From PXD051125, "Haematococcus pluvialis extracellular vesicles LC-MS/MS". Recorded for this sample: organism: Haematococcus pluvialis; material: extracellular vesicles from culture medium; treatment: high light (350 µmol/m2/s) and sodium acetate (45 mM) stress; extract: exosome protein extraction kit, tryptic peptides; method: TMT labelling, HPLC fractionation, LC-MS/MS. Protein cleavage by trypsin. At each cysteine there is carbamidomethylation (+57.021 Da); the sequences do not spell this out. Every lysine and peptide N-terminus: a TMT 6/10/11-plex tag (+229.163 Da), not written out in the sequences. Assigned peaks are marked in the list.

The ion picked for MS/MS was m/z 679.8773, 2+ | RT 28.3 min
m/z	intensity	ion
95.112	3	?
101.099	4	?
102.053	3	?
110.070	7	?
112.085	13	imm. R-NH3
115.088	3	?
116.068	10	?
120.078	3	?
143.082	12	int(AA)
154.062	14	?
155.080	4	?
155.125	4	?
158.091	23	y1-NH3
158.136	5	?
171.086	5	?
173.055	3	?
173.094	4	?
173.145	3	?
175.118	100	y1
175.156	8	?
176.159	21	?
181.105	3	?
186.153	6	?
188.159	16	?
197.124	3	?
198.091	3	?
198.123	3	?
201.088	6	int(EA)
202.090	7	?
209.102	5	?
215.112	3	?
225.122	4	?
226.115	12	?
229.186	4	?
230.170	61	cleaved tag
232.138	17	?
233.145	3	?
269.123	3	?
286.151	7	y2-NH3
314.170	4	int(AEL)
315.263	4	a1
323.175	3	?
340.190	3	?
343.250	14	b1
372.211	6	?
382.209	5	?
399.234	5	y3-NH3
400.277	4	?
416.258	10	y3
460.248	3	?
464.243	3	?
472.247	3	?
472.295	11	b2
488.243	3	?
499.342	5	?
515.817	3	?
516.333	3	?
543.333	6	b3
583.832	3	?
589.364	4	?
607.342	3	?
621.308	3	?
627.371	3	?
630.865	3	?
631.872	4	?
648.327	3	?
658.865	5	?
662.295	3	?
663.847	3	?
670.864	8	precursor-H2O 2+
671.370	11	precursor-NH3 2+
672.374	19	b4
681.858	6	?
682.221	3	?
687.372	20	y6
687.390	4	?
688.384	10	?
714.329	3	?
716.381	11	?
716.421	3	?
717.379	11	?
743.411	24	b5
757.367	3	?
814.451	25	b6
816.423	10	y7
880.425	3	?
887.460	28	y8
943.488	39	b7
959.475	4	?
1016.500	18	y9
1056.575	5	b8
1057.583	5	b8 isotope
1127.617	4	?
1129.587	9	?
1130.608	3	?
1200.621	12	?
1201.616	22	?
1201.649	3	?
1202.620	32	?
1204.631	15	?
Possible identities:
* LEAEAAELQR 99%
PTMs: only the fixed ones; Elemental formula: C55[13C]4H100N15[15N]O20; Calculated mass: 1357.7404 Da; Bonds covered: 9 of 9; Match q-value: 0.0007; From protein: ACB domain-containing protein (HaLaN_30400, A0A6A0AFE3); Position in protein: 262-271; Measured neutral mass: 1357.740 Da; Residues the ladder does not order: none